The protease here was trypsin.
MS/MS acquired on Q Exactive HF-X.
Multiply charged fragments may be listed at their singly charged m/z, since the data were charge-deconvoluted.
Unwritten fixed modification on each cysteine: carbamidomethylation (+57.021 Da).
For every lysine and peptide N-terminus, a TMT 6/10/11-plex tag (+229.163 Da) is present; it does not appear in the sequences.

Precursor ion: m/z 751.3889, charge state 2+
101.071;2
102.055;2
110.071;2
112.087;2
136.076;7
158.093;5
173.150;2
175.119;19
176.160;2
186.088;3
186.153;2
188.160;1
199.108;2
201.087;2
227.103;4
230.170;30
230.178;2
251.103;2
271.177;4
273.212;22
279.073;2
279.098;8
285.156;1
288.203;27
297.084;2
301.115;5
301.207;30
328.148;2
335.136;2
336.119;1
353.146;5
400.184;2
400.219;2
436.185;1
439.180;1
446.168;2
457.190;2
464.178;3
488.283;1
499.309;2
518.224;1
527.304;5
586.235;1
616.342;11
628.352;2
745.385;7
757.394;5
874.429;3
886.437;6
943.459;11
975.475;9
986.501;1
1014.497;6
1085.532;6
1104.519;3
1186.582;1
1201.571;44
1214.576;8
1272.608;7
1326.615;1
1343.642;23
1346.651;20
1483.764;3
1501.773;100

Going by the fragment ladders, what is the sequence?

The precursor at m/z 751.3889 with charge 2+ has a neutral mass of 1500.763 Da.

Starting from water plus a proton (19.018), the y series reads from the C-terminus:
y1 175.119: +156.101 = R
y2 288.203: +113.084 = L/I
y4 488.283: +200.080 = a gap (could be A + E, in either order)
y? 616.342: +128.059 = a gap (could be Q, or A + G, in either order)
y? 745.385: +129.043 = E
y? 874.429: +129.044 = E
y? 975.475: +101.046 = T
y? 1104.519: +129.044 = E
y? 1201.571: +97.052 = P
How far from the last y ion to MH+? 300.20 = A with the terminal +229.16

b ladder, read from the N-terminal end, beginning with a proton (1.007):
b1 301.207: +300.200 = A with the terminal +229.16
b3 527.304: +226.097 = a gap (could be E + P, in either order)
b4 628.352: +101.048 = T
b5 757.394: +129.042 = E
b6 886.437: +129.043 = E
b7 943.459: +57.022 = G
b8 1014.497: +71.038 = A
b9 1085.532: +71.035 = A
b10 1214.576: +129.044 = E
Delta (MH+ - H2O - last b): 269.18 = a gap (could be L/I + R, in either order)

Match = APETEEGAAELR, mass (calc.) = 1500.762 Da. The mass differences alone cannot distinguish L from I.

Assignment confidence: firm, 99%
Fragment annotation:
imm. E: 102.055
imm. R-NH3: 112.087
y1-NH3: 158.093
y1: 175.119
internal PE-CO: 199.108
internal AE: 201.087
internal PE: 227.103
cleaved tag: 230.170
y2-NH3: 271.177
a1: 273.212
y2: 288.203
b1: 301.207
internal PET: 328.148
y3-NH3: 400.219
internal PETE: 457.190
y4: 488.283
a3: 499.309
b3: 527.304
internal PETEE: 586.235
y6: 616.342
b4: 628.352
y7: 745.385
b5: 757.394
y8: 874.429
b6: 886.437
b7: 943.459
y9: 975.475
a8: 986.501
b8: 1014.497
b9: 1085.532
y10: 1104.519
a10: 1186.582
y11: 1201.571
b10: 1214.576
precursor: 1501.773